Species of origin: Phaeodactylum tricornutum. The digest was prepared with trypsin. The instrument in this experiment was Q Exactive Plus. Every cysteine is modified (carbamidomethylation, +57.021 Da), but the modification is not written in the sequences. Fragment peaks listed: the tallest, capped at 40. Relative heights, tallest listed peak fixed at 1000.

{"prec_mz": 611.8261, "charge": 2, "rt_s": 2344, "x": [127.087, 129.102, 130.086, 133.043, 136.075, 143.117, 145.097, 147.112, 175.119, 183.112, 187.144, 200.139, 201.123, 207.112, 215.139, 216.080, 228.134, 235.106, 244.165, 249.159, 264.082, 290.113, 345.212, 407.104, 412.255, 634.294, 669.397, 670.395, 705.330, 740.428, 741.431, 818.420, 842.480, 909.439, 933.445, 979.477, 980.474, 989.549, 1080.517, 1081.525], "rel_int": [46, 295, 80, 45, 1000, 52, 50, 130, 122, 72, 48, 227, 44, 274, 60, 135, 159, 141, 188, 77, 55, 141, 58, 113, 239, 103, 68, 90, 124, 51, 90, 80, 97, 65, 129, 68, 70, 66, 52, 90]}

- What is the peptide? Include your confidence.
  AYFTATGVPAPK
Reliability: 0.99
Also possible: none close

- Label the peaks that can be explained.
  129.102 [y(1)-H2O], 130.086 [y(1)-NH3], 136.075 [Imm-Y], 147.112 [y(1)], 207.112 [a(2)], 235.106 [b(2)], 244.165 [y(2)], 412.255 [y(4)], 669.397 [y(7)], 740.428 [y(8)], 979.477 [b(10)], 980.474 [b(10) isotope]

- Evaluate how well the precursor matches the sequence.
  Referenced to the computed m/z of 611.8270, the error is -1.4 ppm.

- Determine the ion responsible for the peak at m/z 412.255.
  mz=412.255; ion=y(4); description=the last 4 residues (PAPK), charge 1+

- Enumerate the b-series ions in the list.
  b2 and b10.